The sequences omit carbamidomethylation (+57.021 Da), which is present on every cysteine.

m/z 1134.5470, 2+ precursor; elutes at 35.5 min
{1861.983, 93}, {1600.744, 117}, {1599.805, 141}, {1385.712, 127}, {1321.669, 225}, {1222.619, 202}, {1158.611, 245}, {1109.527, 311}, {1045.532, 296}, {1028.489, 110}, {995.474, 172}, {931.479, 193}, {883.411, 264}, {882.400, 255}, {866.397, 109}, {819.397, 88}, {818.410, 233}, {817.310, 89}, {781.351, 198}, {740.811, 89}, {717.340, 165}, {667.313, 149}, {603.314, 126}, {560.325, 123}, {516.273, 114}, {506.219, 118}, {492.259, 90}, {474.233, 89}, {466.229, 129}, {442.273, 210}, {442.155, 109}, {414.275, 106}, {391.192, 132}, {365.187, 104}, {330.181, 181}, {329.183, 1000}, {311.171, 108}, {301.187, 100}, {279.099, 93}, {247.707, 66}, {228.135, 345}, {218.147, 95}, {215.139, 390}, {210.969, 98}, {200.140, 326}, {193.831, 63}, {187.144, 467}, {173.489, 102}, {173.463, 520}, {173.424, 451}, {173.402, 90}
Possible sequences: {"TINLYDYYLNLTNSNTM(+15.99)AK": "very strong, 99%"}
Calculated mass: 2267.0780 Da; Matched intensity: 64%; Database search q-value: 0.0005; Source protein: Putative phage tail component domain protein (HMPREF0397_1336, D5RDQ1); Taxon: Fusobacterium nucleatum; Order taken from the database: T1-I2, Y5-Y7, S14-N15, A18-K19
Ion assignments: b3+ at 329.183, a2+ at 187.144, b2+ at 215.139, internal IN at 228.135, y2-H2O+ at 200.140, y10+ at 1109.527, y10-CH4SO+ at 1045.532, b7+ at 883.411, y8+ at 882.400, y11-CH4SO+ at 1158.611, y12-CH4SO+ at 1321.669, b4+ at 442.273, y11+ at 1222.619, y7+ at 781.351, y9-CH4SO+ at 931.479, y9+ at 995.474, y6+ at 667.313, y4+ at 466.229, y6-CH4SO+ at 603.314, b8-H2O+ at 1028.489, b7-NH3+ at 866.397, b3-H2O+ at 311.171, a4+ at 414.275, y3+ at 365.187, a3+ at 301.187, y2+ at 218.147, internal YD at 279.099

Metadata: Derived from Fusobacterium nucleatum subsp. nucleatum ATCC 23726. Sample conditions: strain: ATCC 23726. enzyme=trypsin. Recorded with HCD fragmentation (instrument: Orbitrap Fusion).